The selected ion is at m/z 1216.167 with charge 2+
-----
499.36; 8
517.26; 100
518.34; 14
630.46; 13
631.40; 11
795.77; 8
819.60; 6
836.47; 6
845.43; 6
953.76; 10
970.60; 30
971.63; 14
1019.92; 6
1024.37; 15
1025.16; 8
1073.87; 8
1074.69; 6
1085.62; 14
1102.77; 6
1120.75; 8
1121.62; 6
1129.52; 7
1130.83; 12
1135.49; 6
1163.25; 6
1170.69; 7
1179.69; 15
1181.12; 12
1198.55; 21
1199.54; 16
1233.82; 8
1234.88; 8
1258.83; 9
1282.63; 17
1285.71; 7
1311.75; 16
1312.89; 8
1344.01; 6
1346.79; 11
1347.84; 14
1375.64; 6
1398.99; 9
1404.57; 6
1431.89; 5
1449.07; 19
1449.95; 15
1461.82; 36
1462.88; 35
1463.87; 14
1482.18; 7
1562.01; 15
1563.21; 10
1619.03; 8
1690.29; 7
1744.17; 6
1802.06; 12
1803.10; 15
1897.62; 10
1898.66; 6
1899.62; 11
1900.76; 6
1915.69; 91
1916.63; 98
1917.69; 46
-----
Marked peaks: y5-H2O (499.36), y5 (517.26), y5 M+1 (518.34), y6 (630.46), y9 (970.60), y9 M+1 (971.63), y19²⁺ (1024.37), y20²⁺ (1073.87), y10 (1085.62), b10-H2O (1102.77), b10 (1120.75), b10 M+1 (1121.62), b11 (1233.82), y12 (1311.75), y12 M+1 (1312.89), b12 (1346.79), y13-NH3 (1431.89), b13 (1461.82), b13 M+1 (1462.88), y14 (1562.01), y14 M+1 (1563.21), b16 (1802.06), b16 M+1 (1803.10)
Call: (cam)-DIVTNNGVIHLIDQVLIPDSAK
ID confidence: toss-up, 60%
Runners-up: D(cam)IVTNNGVIHLIDQVLIPDSAK (long shot, 10%)
The doubt is over which residue is modified.

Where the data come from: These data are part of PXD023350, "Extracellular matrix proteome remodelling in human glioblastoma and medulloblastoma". Sample from Homo sapiens. Experimental condition: material: brain tissue; extract: decellularized extracellular matrix. Protein digestion was performed with trypsin. Peptides were fragmented with CID and the spectra were recorded on LTQ Orbitrap Velos. Fragment m/z values are accurate only to about 0.5.